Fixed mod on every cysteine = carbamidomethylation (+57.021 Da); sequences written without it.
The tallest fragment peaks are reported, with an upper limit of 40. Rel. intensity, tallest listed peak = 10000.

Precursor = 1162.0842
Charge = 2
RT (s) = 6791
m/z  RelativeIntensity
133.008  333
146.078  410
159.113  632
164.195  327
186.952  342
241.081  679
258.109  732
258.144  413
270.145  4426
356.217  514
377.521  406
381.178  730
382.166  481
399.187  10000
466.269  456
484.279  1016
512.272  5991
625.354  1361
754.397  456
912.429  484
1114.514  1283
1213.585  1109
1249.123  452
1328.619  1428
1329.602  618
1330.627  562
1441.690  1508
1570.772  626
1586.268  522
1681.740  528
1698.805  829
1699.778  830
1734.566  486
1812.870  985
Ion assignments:
m/z 258.11: internal-QE
m/z 258.14: y2-H2O
m/z 270.15: b2
m/z 356.22: internal-EII
m/z 381.18: b3-H2O
m/z 399.19: b3
m/z 484.28: a4
m/z 512.27: b4
m/z 625.35: b5
m/z 754.40: b6
m/z 912.43: y7
m/z 1114.51: y9
m/z 1213.59: y10
m/z 1328.62: y11
m/z 1441.69: y12
m/z 1698.81: y14
Top hit: [Formyl]-IQEIIEQLDVTTSEYEKEK 0.90
PTMs: formylation on the N-terminus
Chemical formula: C101H163N23O39
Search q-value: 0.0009
Protein match: 60 kDa heat shock protein, mitochondrial (HSPD1, P10809)
Taxon: Homo sapiens
Measured neutral mass: 2322.154 Da
Residues whose order the peaks leave open: I1-Q2, S13-K19

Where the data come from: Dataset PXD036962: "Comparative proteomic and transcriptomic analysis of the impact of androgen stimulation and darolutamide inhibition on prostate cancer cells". Species of origin: Homo sapiens. Conditions of this sample: strain: VCaP; material: prostate cancer cell line. Peptides were generated by digestion with trypsin. Fragment spectra were generated by HCD and measured on Q Exactive Plus.